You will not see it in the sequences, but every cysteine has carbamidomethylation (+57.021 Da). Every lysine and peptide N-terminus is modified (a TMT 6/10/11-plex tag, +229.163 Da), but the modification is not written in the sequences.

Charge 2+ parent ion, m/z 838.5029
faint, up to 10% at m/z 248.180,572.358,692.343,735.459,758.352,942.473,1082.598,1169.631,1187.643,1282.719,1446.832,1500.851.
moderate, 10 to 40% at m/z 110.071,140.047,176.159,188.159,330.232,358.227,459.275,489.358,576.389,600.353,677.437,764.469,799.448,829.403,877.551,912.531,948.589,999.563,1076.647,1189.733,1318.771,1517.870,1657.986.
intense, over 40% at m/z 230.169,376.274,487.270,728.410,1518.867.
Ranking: {"QELQALSTSIK": "confident, 99%"}
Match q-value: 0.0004; Protein's organism: Nematostella vectensis; Observed mass: 1674.991 Da; Stretches of unproven order: none
Ion assignments: 376.274 is y1; 489.358 is y2; 576.389 is y3; 677.437 is y4; 764.469 is y5; 877.551 is y6; 948.589 is y7; 1076.647 is y8; 1189.733 is y9; 1318.771 is y10; 358.227 is b1; 487.270 is b2; 600.353 is b3; 728.410 is b4; 799.448 is b5; 912.531 is b6; 999.563 is b7; 1187.643 is b9; 1082.598 is b8-18; 1169.631 is b9-18; 1282.719 is b10-18; 330.232 is a1; 459.275 is a2; 572.358 is a3; 230.169 is cleaved tag

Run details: The sample was obtained from Nematostella vectensis. Sample details: material: decellularized mesoglea (extracellular matrix). Enzyme: trypsin. MS used: Q Exactive.